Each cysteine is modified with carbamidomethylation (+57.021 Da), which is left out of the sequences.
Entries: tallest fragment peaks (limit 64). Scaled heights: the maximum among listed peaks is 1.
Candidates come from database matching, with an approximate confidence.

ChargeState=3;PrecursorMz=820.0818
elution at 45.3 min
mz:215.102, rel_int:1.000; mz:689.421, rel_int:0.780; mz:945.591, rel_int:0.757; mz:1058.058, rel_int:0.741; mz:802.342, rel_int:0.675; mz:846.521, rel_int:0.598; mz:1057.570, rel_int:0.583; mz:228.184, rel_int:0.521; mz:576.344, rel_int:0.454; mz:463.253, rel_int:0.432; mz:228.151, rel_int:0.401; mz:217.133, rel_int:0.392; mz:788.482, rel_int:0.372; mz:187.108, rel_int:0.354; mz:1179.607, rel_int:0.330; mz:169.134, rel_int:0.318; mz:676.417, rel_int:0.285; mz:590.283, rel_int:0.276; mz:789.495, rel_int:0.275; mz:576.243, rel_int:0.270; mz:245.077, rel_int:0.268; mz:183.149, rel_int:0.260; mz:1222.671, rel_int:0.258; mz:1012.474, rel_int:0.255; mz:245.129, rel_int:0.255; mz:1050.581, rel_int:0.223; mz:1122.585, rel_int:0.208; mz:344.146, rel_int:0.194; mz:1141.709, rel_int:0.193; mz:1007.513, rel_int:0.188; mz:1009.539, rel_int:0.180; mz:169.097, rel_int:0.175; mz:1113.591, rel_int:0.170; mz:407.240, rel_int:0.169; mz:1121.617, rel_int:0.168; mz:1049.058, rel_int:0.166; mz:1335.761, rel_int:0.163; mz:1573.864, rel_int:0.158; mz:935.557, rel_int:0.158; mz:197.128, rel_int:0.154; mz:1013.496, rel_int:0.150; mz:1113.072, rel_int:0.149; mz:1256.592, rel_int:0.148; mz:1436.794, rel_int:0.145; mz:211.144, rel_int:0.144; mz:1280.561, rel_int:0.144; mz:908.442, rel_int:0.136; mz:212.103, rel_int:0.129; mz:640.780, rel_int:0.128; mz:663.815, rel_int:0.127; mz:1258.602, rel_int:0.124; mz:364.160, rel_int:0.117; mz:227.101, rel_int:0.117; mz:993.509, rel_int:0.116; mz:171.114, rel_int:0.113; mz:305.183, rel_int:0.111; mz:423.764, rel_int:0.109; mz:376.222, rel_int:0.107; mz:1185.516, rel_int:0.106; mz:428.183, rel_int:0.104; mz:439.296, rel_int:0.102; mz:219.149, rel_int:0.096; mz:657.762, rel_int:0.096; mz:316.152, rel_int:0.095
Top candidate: VDEPN(deam)SELHTLTADFVIISASAK
Estimated probability: 0.95
Modifications: deamidation on N5 | Chemical formula: C108H172N26O39 | Calculated monoisotopic mass: 2457.2275 Da | Share of listed intensity explained: 39% | Backbone bonds with an ion: 16 of 22 | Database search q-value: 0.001 | Source protein: Amine oxidase (LOC100147151, F7CWC8) | Species: Equus caballus | Measured neutral mass: 2457.224 Da | Order not shown by the fragments: V1-D2, N5-L8, S21-K23
Fragment assignments: y3 (305.183) | y4 (376.222) | y5 (463.253) | y6 (576.344) | y7 (689.421) | y8 (788.482) | y9 (935.557) | y10 (1050.581) | y11 (1121.617) | y12 (1222.671) | y13 (1335.761) | y14 (1436.794) | y15 (1573.864) | y19(2+) (1009.539) | y20(2+) (1058.058) | y21(2+) (1122.585) | b2 (215.102) | b3 (344.146) | y20-H2O(2+) (1049.058) | a2 (187.108) | a3 (316.152)

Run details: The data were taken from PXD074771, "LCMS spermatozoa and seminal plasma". Sample source (organism): Equus caballus. For digestion, trypsin was used. The instrument in this experiment was Q Exactive HF; ions were fragmented by HCD.